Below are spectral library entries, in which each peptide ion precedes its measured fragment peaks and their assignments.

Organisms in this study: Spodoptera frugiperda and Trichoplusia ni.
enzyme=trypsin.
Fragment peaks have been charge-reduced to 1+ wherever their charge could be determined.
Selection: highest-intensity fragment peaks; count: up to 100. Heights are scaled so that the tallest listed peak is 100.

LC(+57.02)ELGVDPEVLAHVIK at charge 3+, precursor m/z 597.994
110.072 15 H immonium
120.081 3
129.102 41 y1-H2O
130.086 14 y1-NH3
131.118 71
133.043 15 C(cam) immonium
136.076 3
147.113 24 y1
157.097 16
157.134 16
168.102 3
171.077 3
171.113 6
183.113 18
185.092 6
185.165 7
197.128 8
199.071 12
199.108 20
209.104 11
209.139 6
213.087 7
213.159 4
215.105 5
215.139 26
225.123 17
225.157 3
227.103 41
237.134 14
240.069 3
242.186 3 y2-H2O
243.134 9
246.127 17 a2
257.095 23
260.197 16 y2
262.085 15
272.124 19 GVD internal
274.122 53 b2
290.080 40
300.155 11 ELG internal
308.171 24 AHV internal
312.155 20 VDP internal
322.187 20 LAH internal
326.170 15 PEV internal
342.129 17 DPE internal
350.219 7 HVI internal
353.219 15
359.265 11 y3
369.177 5 GVDP internal
381.213 7
385.207 14 LGVD internal
393.260 9
403.164 49 b3
421.255 37 VLAH internal
439.255 5 PEVL internal
441.197 5 VDPE internal
457.211 3
460.186 11 C(+57.02)ELG internal
492.331 4
496.241 3
496.323 28 y4
510.292 5 PEVLA internal
514.249 4
516.248 6 b4
520.325 14
531.258 3
534.339 10
550.296 4
554.282 3
559.255 5
567.361 34 y5
573.268 8 b5
619.356 6
625.320 7
633.410 6
644.342 3 a6
647.352 36 PEVLAH internal
656.269 3
672.337 5 b6
674.276 5
680.445 50 y6
718.425 4
746.419 31
762.365 6
779.513 37 y7
787.363 9 b7
859.502 12
861.445 10
890.544 3 y8-H2O
890.550 4
908.557 17 y8
918.467 3
969.587 8
974.530 4
1005.608 100 y9
1013.463 3 b9
1017.535 5
1120.636 29 y10
1130.622 4
1276.724 9 y12
Confidence in the match: 0.99

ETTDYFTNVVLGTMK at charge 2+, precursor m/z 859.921
110.072 13
120.081 47 F immonium
129.066 6
129.102 24 y1-H2O
130.086 17 y1-NH3
136.076 100 Y immonium
140.070 10
143.118 3
147.113 28 y1
158.081 3
169.133 5
171.113 7
174.066 23
175.119 25
183.056 8
183.150 7
185.092 18
185.129 5
186.124 7
187.144 12
195.077 8
197.128 10
199.071 12
199.180 43
201.124 8
203.102 10 a2
210.051 11
211.144 5
212.103 12
213.087 18 b2-H2O
214.119 5
215.139 24
216.098 6
217.081 17
218.150 6
219.149 7
225.123 8
227.176 13
228.135 4
229.119 6
231.096 9 b2
233.165 5
242.150 6
243.134 7
244.093 8
245.075 9
246.180 3
247.144 7
249.160 7
278.153 14 y2
283.143 8
284.196 16
296.123 8
314.134 9 b3-H2O
315.167 9 TNV internal
325.188 6
326.144 17
330.166 6
360.225 6
365.144 7
376.187 6
379.198 7 y3
380.147 5 TDY internal
397.218 8
411.151 9
414.141 7
418.213 6 y4-H2O
425.215 12
429.160 15 b4-H2O
432.152 25
436.224 22 y4
442.135 20
460.146 36
471.248 5
473.282 8
549.307 28 y5
554.296 10
571.320 71
584.316 4
588.301 6
607.211 15
648.376 15 y6
660.355 4
684.402 8
706.279 5
747.444 3 y7
753.369 5
796.455 5
868.405 9
885.462 6
902.508 3
930.520 4
962.534 23 y9
1014.506 6
1058.516 4
1109.600 25 y10
1118.548 8
1146.553 5
1272.659 7 y11
1362.645 6
Confidence in the match: 0.99

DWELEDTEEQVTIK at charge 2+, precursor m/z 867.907
110.072 2
120.081 8
129.102 8 y1-H2O
130.051 2
130.065 19
130.086 9 y1-NH3
132.081 12
136.076 2
143.045 18
147.113 21 y1
158.093 2
159.091 8 W immonium
169.076 3
170.060 3
175.119 15
185.056 5
187.086 15
187.144 5 TI-CO internal
197.128 8 TI-H2O internal
199.071 4 DT-H2O internal
201.123 3 VT internal
213.086 2 TE-H2O internal
215.139 13 TI internal
217.082 3 DT internal
225.123 6 EL-H2O internal
228.134 2 QV internal
231.097 3 TE internal
240.098 2 EQ-H2O internal
243.134 8 EL internal
245.076 3 ED internal
256.108 6
258.108 4 EQ internal
259.091 3 EE internal
260.197 8 y2
274.118 97 a2
284.103 35 b2-H2O
302.114 100 b2
305.160 6
311.171 4
314.098 15
316.129 5 WE internal
328.114 6 EDT-H2O internal
334.139 22
346.124 3 EDT internal
354.165 3 ELE-H2O internal
358.162 3 LED internal
361.244 28 y3
369.139 4 EEQ-H2O internal
372.178 3 ELE internal
387.151 4 EEQ internal
404.228 4
413.143 5 b3-H2O
422.203 2
431.156 48 b3
439.146 3
440.212 3
447.224 14
457.154 4
460.313 14 y4
469.189 4
475.166 5 EDTE internal
488.199 4 TEEQ internal
544.241 5 b4
546.295 4
552.229 3
569.259 2
570.241 4
571.346 3 y5-NH3
586.196 2
587.274 2
588.256 2
588.371 8 y5
603.225 4
604.213 3
673.283 2 b5
699.284 2
699.400 2 y6-H2O
702.291 4
714.251 2
717.294 2
717.413 9 y6
732.267 4
752.444 22
785.328 4
803.339 2
813.320 3
831.333 2
845.350 2
846.465 6
850.449 3
914.371 2
947.505 12 y8
1027.455 3
1044.515 5 y9-H2O
1062.530 18 y9
1173.563 5 y10-H2O
1191.572 19 y10
1304.657 13 y11
1415.689 2 y12-H2O
1433.702 5 y12
Confidence in the match: 0.99